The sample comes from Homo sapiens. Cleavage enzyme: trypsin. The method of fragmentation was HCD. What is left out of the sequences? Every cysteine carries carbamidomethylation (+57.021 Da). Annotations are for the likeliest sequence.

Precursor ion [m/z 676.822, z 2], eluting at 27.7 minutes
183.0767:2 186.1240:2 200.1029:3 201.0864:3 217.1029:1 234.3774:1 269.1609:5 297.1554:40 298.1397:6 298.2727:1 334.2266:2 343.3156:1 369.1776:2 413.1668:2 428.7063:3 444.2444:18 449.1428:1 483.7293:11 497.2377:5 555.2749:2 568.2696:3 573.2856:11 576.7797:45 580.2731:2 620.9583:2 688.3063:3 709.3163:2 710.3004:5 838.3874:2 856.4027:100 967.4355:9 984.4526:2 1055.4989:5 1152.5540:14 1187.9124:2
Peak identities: y4 (444.2444); y5 (573.2856); y6 (688.3063); y8 (856.4027); y8^2 (428.7063); y9 (984.4526); y10 (1055.4989); y11 (1152.5540); y11^2 (576.7797); b2 (201.0864); b3 (298.1397); b4 (369.1776); b5 (497.2377); y5-18 (555.2749); y8-18 (838.3874); y9-17 (967.4355); y9-18^2 (483.7293); y11-17^2 (568.2696); b2-18 (183.0767); AQ internal (200.1029); PAQ internal (297.1554); PADE internal (413.1668); PAQPAD internal (580.2731)
Peptide call: AQ[+0.9840]PAQPADEPAEK [confident, 99%]
Modifications: deamidation on Q2 | Formula: C57H89N15O23 | Calculated monoisotopic mass: 1351.6256 Da | Share of listed intensity explained: 92% | Bonds covered: 7 of 12 | From protein: Proteasome subunit alpha type-1 (PSMA1, P25786) | Residues: 244-256 | Taxon: Homo sapiens | Order not fixed by the main ion series: A1-Q2, P6-A7, P10-K13